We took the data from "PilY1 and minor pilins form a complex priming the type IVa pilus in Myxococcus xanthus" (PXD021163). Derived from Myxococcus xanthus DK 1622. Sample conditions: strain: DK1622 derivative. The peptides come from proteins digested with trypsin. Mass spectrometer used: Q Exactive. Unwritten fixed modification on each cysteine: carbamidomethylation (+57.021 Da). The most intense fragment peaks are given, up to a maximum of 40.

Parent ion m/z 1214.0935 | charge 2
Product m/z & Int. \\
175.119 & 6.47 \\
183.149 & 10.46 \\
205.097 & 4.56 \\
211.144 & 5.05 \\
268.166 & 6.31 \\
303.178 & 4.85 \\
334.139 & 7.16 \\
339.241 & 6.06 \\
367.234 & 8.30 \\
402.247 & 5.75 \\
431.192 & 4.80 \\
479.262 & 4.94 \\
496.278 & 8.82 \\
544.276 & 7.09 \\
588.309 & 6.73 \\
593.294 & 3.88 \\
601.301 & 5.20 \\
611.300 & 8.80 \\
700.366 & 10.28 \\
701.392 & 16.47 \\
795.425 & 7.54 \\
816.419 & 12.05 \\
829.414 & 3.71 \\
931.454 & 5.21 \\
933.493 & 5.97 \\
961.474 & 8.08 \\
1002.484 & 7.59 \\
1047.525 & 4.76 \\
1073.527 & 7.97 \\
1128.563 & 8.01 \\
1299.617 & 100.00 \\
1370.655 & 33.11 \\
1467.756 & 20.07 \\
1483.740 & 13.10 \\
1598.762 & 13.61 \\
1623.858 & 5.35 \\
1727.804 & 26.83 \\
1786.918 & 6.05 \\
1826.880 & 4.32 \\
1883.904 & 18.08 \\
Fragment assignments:
175.119 y1
183.149 int. PI-CO
205.097 b2
211.144 int. PI
268.166 int. PIG
303.178 y2
334.139 b3
367.234 int. PIGV
402.247 y3
431.192 b4
496.278 int. PIGVE
544.276 b5
588.309 y5
601.301 b6
611.300 int. PIGVED
700.366 b7
701.392 y6
816.419 y7
829.414 b8
931.454 y8
1002.484 y9
1047.525 y20(2+)
1073.527 y10
1128.563 b11
1299.617 y12
1370.655 y13
1483.740 y14
1598.762 y15
1727.804 y16
1826.880 y17
1883.904 y18
Likeliest peptide: FGEPIGVEDLAPEAADDLGEVQR
Match confidence: very high, 99%
Calculated mass: 2426.1601 Da
Mass error: +5.1 ppm
Intensity explained: 85%
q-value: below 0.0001
Protein match: Acyltransferase (MXAN_4028, Q1D566)
Position in protein: 525-547
Taxon: Myxococcus xanthus
Neutral mass: 2426.172 Da
Stretches of unproven order: F1-G2, P12-E13, G19-E20